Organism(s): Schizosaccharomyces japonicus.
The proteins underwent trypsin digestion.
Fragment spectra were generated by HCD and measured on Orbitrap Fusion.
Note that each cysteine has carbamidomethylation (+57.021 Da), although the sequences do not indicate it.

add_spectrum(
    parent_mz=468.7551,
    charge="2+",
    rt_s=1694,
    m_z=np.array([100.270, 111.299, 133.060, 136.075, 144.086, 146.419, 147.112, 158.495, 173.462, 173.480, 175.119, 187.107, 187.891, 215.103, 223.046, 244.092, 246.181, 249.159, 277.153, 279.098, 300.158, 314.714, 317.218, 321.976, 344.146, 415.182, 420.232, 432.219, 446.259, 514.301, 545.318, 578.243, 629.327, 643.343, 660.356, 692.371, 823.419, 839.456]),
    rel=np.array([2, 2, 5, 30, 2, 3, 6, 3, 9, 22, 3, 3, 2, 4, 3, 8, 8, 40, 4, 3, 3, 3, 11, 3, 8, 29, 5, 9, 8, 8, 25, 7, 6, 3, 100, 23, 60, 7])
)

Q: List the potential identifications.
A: LYDVEAVK (99%)

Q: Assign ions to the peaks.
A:
- Y immonium, 136.08
- y1, 147.11
- int(DV-CO), 187.11
- int(DV), 215.10
- y2, 246.18
- a2, 249.16
- b2, 277.15
- int(YD), 279.10
- y3, 317.22
- int(DVE), 344.15
- int(DVEA), 415.18
- y4, 446.26
- y6, 660.36
- y7, 823.42

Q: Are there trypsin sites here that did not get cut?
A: No missed cleavages.

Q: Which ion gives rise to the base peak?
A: The ion observed at m/z 660.356 is y6. It represents the last 6 residues (DVEAVK), charge 1+.